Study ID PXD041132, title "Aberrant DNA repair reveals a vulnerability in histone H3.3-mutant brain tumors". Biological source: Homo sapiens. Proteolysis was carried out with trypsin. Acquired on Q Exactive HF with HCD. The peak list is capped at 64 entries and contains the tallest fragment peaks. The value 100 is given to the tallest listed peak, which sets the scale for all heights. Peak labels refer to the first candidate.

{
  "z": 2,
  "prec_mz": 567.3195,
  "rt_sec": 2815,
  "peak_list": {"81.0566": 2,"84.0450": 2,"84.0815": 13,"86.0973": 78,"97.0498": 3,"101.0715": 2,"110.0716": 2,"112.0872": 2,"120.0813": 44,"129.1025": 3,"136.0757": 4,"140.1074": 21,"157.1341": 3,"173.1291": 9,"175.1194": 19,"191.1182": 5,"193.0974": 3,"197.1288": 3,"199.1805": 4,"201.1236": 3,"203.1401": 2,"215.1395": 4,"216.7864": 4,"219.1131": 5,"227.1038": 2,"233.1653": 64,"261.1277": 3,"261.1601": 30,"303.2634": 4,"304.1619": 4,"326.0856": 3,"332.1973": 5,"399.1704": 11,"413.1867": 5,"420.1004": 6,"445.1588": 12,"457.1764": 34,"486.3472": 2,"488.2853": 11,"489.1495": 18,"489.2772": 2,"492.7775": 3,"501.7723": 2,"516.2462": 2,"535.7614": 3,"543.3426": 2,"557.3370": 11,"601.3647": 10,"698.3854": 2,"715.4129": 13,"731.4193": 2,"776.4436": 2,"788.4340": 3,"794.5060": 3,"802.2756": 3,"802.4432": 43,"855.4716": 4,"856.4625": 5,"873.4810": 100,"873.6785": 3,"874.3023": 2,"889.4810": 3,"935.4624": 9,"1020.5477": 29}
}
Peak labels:
imm E-H2O: 84.0450
imm L/I: 86.0973
imm R-NH3: 112.0872
imm F: 120.0813
y1: 175.1194
internal-FA-CO: 191.1182
internal-FA: 219.1131
a2: 233.1653
b2: 261.1601
y2: 304.1619
b3: 332.1973
y3: 488.2853
y8-H2O++: 501.7723
b5-NH3: 516.2462
y4: 601.3647
y5-NH3: 698.3854
y5: 715.4129
y6: 802.4432
y7-H2O: 855.4716
y7: 873.4810
y8: 1020.5477
Candidates, best first:
  IFASNLK(+56.03)ER (90%)
Mods: propionylation on K7
Precursor mass error: +0.3 ppm
Matched intensity: 67%
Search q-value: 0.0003
Protein: Bystin (BYSL, Q13895)
Residues: 236-244
Species: Homo sapiens
Neutral mass: 1132.624 Da
Order not shown by the fragments: none